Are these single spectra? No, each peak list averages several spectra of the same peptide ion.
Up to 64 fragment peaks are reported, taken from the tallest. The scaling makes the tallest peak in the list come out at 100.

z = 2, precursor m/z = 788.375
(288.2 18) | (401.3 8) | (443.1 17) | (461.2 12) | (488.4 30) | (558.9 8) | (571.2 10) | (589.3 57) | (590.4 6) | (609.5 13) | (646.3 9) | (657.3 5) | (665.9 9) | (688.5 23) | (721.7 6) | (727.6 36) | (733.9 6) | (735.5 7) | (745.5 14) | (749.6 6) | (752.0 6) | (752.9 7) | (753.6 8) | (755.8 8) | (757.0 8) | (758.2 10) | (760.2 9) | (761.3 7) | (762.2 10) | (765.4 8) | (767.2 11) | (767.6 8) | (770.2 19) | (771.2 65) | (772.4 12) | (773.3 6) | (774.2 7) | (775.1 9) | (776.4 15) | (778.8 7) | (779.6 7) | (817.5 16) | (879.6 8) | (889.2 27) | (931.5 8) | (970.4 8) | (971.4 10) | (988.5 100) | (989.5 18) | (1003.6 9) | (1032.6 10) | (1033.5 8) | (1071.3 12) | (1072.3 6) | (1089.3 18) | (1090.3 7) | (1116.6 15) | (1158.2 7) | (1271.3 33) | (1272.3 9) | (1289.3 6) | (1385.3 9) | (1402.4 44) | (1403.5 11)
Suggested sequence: C[+39.9949]NTTQGNEVTSILR
P(correct): 99%
Could also be: none in contention
Mods: cyclised carbamidomethylation on C1
Calculated monoisotopic mass: 1574.7359 Da
Intensity explained: 38%
Bond coverage: 10 of 13
Protein match: Alkaline phosphatase, tissue-nonspecific isozyme (Alpl, P08289)
Location: 139-152
Organism: Rattus norvegicus
Residues the ladder does not order: C1-T3, L13-R14
What each peak is: 288.2 (y(2)), 401.3 (y(3)), 443.1 (b(4)-NH3), 488.4 (y(4)), 558.9 (y(10)++), 571.2 (b(5)-NH3), 589.3 (y(5)), 590.4 (y(5) isotope), 609.5 (y(11)++), 688.5 (y(6)), 779.6 (p-H2O++), 817.5 (y(7)), 931.5 (y(8)), 970.4 (b(9)-NH3), 988.5 (y(9)), 989.5 (y(9) isotope), 1116.6 (y(10))

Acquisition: The origin of the sample is Rattus norvegicus. Fragment ions were generated by CID. Fragment m/z values are accurate only to about 0.5.